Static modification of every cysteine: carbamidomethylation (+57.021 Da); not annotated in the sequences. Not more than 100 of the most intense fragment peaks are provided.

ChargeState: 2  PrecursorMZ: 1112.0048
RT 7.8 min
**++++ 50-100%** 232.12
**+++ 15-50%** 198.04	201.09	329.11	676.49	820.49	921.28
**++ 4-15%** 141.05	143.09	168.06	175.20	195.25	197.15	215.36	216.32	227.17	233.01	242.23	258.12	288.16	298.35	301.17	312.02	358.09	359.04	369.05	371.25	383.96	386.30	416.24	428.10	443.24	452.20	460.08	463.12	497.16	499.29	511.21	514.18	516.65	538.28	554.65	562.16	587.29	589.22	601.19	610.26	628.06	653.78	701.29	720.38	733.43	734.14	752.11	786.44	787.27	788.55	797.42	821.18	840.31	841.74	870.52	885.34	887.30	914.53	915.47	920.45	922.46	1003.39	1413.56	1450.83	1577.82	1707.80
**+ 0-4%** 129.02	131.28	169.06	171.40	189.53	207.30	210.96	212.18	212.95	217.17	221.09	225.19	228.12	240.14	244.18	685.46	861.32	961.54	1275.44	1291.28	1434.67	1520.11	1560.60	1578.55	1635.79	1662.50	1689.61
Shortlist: {"ASGLSTEGATGPSADTSGSELDGR": "very high"}
Modifications: none | Monoisotopic mass: 2221.9935 Da | Bond coverage: 11 of 23 | Order taken from the database: A1-L4, T6-E7, G8-D15, L21-D22
Peak labels: [(141.05, "b2-H2O+"), (175.20, "y1+"), (198.04, "b3-H2O+"), (232.12, "y2+"), (301.17, "a4+"), (329.11, "b4+"), (416.24, "b5+"), (443.24, "y4-NH3+"), (460.08, "y4+"), (499.29, "b6-H2O+"), (589.22, "y5+"), (628.06, "b7-H2O+"), (676.49, "y6+"), (685.46, "b8-H2O+"), (733.43, "y7+"), (820.49, "y8+"), (914.53, "b11-H2O+"), (921.28, "y9+"), (922.46, "y9+ iso1"), (1560.60, "y17-NH3+"), (1577.82, "y17+")]

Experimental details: The protease here was trypsin. MS used: Orbitrap Fusion Lumos. MS2 resolution: low (0.5 m/z tolerance).